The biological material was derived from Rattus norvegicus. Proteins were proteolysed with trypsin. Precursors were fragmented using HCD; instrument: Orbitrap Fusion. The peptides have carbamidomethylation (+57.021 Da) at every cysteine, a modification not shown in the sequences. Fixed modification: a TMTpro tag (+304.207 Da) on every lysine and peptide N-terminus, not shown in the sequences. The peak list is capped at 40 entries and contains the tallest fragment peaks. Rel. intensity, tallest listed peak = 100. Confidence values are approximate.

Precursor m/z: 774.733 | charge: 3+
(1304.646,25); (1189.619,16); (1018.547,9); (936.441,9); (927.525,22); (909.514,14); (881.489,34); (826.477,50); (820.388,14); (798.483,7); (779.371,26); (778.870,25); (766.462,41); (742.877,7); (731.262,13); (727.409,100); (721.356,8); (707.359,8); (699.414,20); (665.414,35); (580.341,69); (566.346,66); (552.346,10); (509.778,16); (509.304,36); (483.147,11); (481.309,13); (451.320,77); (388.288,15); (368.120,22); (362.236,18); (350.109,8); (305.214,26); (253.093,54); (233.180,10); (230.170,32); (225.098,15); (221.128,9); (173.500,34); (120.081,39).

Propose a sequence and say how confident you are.
GFAFVTFDDHDTVDK (confidence 0.99)

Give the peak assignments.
{"727.409": "b4", "451.320": "y1", "580.341": "b3", "566.346": "y2", "253.093": "int DH", "826.477": "b5", "766.462": "y4", "120.081": "imm F", "509.304": "b2", "665.414": "y3", "881.489": "y5", "305.214": "whole tag", "779.371": "b11^2+ 13C", "1304.646": "b9", "778.870": "b11^2+", "368.120": "int DDH", "927.525": "b6", "699.414": "a4", "362.236": "b1", "509.778": "y6^2+", "1189.619": "b8", "225.098": "int DH-28", "820.388": "b12-18^2+", "909.514": "b6-18", "481.309": "a2", "483.147": "int DDHD", "552.346": "a3", "1018.547": "y6", "936.441": "b14^2+", "721.356": "b10^2+", "798.483": "a5"}

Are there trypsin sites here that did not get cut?
Missed sites: 0.